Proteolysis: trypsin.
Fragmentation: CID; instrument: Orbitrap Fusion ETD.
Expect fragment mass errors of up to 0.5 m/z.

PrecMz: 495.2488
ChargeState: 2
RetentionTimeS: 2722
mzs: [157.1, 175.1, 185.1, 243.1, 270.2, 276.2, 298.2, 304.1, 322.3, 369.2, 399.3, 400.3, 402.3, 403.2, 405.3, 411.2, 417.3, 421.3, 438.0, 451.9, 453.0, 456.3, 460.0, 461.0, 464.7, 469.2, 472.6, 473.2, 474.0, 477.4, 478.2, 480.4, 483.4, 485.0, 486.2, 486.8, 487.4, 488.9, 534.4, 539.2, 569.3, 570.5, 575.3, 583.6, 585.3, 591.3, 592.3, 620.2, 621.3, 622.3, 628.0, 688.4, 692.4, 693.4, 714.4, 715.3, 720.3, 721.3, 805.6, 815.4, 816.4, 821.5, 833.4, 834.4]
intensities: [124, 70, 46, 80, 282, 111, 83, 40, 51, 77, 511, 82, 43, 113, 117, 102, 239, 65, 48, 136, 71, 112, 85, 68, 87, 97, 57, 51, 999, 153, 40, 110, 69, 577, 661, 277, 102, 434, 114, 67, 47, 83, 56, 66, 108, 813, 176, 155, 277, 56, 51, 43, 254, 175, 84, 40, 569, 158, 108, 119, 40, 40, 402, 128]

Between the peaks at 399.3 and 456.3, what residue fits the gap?
For a gap of 57.0, the match is glycine (G), with residue mass 57.0.

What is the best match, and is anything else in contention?
[Carbamyl]-LLEGEETR (confidence 90%)

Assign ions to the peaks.
- b1, 157.1
- y1, 175.1
- b2, 270.2
- y2, 276.2
- b3, 399.3
- b3 isotope, 400.3
- y3, 405.3
- y7^2+, 417.3
- b4, 456.3
- precursor-H2O^2+, 486.2
- y4, 534.4
- b5, 585.3
- y5, 591.3
- y5 isotope, 592.3
- b6, 714.4
- b6 isotope, 715.3
- y6, 720.3
- y6 isotope, 721.3
- b7, 815.4
- y7, 833.4
- y7 isotope, 834.4

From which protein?
Alpha-internexin (Ina, P46660), residues 399 to 406 (other genes whose proteins hold it: 2).

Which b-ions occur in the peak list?
b1, b2, b3, b4, b5, b6 and b7.

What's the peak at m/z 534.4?
m/z 534.4, ion y4, the last 4 residues (EETR), charge 1+.